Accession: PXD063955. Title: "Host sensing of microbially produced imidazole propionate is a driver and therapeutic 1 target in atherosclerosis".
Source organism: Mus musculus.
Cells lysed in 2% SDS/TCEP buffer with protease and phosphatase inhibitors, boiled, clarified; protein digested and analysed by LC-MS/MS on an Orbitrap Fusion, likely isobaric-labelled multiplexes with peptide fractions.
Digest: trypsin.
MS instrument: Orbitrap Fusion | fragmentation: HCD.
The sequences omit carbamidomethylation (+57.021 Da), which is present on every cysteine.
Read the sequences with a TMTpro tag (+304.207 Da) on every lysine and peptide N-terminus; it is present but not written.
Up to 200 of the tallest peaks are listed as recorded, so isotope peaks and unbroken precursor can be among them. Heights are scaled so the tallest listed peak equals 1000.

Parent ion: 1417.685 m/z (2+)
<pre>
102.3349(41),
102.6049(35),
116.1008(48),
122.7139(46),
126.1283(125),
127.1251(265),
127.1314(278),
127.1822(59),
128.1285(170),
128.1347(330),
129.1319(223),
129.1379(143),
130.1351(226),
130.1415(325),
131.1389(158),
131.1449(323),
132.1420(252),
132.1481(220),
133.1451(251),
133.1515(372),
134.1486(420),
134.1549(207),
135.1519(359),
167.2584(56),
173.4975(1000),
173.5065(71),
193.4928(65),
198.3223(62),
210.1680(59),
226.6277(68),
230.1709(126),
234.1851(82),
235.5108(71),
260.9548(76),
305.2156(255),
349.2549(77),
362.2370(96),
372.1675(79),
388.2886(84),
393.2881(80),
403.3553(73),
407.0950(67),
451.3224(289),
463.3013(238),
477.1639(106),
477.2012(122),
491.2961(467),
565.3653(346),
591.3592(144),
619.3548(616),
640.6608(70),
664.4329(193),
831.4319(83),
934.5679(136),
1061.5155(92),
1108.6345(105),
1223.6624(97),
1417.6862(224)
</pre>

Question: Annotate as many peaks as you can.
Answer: 126.13 (reporter ion), 127.13 (reporter ion), 127.13 (reporter ion), 128.13 (reporter ion), 128.13 (reporter ion), 129.13 (reporter ion), 129.14 (reporter ion), 130.14 (reporter ion), 130.14 (reporter ion), 131.14 (reporter ion), 131.14 (reporter ion), 132.14 (reporter ion), 132.15 (reporter ion), 133.15 (reporter ion), 133.15 (reporter ion), 134.15 (reporter ion), 134.15 (reporter ion), 135.15 (reporter ion), 305.22 (tag ion), 451.32 (y1), 463.30 (a1), 491.30 (b1), 565.37 (y2), 591.36 (a2), 619.35 (b2), 664.43 (y3), 831.43 (b4), 934.57 (y6), 1108.63 (y8), 1223.66 (y9), 1417.69 (precursor^2)

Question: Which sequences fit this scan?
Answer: WQPDTEEEYEDSSGNVVNK - secure

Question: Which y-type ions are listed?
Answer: y1, y2, y3, y6, y8 and y9.

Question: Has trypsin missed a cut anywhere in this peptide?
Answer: Count: 0.

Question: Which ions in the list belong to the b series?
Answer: b1, b2 and b4.

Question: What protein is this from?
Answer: Splicing factor 3A subunit 3 (Sf3a3, Q9D554), residues 471 to 489.